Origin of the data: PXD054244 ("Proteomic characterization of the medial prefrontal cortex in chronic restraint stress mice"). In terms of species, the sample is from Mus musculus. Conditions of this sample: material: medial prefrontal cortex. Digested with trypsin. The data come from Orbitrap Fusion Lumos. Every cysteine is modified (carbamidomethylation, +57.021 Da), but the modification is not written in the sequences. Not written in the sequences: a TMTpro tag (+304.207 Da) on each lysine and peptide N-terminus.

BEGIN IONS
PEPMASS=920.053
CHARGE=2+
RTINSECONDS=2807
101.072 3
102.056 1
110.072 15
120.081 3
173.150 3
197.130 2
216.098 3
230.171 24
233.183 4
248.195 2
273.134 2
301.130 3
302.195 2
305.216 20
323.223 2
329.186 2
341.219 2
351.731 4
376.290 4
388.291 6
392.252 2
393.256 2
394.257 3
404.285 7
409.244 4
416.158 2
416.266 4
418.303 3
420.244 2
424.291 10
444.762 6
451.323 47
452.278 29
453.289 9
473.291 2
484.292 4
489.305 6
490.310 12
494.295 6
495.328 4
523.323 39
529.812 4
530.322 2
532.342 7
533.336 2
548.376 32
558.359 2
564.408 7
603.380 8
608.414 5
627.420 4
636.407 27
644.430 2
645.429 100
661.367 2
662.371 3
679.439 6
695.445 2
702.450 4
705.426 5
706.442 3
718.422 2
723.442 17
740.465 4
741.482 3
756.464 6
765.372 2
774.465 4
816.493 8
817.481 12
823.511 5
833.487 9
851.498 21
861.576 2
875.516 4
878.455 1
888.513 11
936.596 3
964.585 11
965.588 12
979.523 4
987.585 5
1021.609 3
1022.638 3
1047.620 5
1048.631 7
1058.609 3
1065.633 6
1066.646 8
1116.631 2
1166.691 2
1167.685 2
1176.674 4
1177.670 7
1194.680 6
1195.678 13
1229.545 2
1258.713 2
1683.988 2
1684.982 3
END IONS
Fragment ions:
imm(Q)	101.072
imm(E)	102.056
imm(F)	120.081
internal SQ	216.098
tag ion	305.216
internal LSQ	329.186
a1	424.291
y1	451.323
a2	495.328
b2	523.323
y2	548.376
a3	608.414
y3-H2O	627.420
b3	636.407
y3	645.429
a4	695.445
b4-H2O	705.426
b4	723.442
y4-H2O	756.464
y4	774.465
b5-H2O	833.487
b5	851.498
y5	875.516
b6	964.585
b6 isotope	965.588
b7-H2O	1047.620
b7	1065.633
b8-H2O	1176.674
b8	1194.680
What it could be:
  FALSQLTEPPK (high)
Molecular formula: C73[13C]14H141N15[15N]4O23 | Calculated monoisotopic mass: 1838.0799 Da | Bond coverage: 9 of 10 | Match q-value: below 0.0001 | Protein's organism: Mus musculus | Stretches of unproven order: F1-A2
Likely co-fragmented peptide: VQAVDAVAAELAAEHYHDIK, 3+, precursor 920.18. Ions: b2 532.342, y2 564.408, b3 603.380, y3 679.439, b4 702.450, y4 816.493, b5 817.481, b6 888.513, b7 987.585